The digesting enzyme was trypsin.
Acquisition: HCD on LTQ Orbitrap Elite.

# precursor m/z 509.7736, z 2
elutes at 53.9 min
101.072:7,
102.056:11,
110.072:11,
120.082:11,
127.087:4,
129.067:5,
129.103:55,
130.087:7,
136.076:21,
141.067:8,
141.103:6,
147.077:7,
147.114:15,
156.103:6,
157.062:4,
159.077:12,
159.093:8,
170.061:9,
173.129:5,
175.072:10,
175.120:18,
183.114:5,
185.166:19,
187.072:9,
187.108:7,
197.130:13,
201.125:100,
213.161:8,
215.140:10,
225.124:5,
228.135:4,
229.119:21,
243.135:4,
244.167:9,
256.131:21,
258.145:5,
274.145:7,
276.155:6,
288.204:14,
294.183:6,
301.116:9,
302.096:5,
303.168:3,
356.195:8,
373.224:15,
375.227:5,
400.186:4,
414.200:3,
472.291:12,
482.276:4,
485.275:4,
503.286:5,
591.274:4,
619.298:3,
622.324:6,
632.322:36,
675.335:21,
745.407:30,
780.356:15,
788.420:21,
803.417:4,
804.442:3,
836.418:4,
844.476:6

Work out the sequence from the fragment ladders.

The precursor appears at m/z 509.7736 with charge 2+; its neutral mass is 1017.533 Da.

y ladder (C-terminus first), start = water + proton (19.018):
y1 175.120: +156.102 = R
y3 373.224: +198.104 = perhaps P + T (order unknown)
y4 472.291: +99.067 = V
y5 632.322: +160.031 = C(+57.02)
y6 745.407: +113.085 = L/I
y7 844.476: +99.069 = V
Step from the last y ion to MH+: 174.06 = a gap consistent with S + S

In the b series, reading runs from the N-terminus and begins at a proton (1.007):
b2 175.072: +174.065 = a gap consistent with S + S
b3 274.145: +99.073 = V

Result: [174.065]VLC[Carbamidomethyl]V[198.104]R, incomplete where a mass is shown. Mass does not tell L from I, so L stands for either.

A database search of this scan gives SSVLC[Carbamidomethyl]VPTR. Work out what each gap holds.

The gap of 174.065 is SS, calculated 174.064.
The gap of 198.104 is PT, calculated 198.100.
The peptide's calculated mass is 1017.528 Da.

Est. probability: 99%
Fragment matches: a2 147.08 | b2-H2O 157.06 | b2 175.07 | y1 175.12 | y4-NH3++ 228.14 | b3-H2O 256.13 | b3 274.15 | y3-NH3 356.20 | y3 373.22 | y4 472.29 | y5 632.32 | y6 745.41 | y7 844.48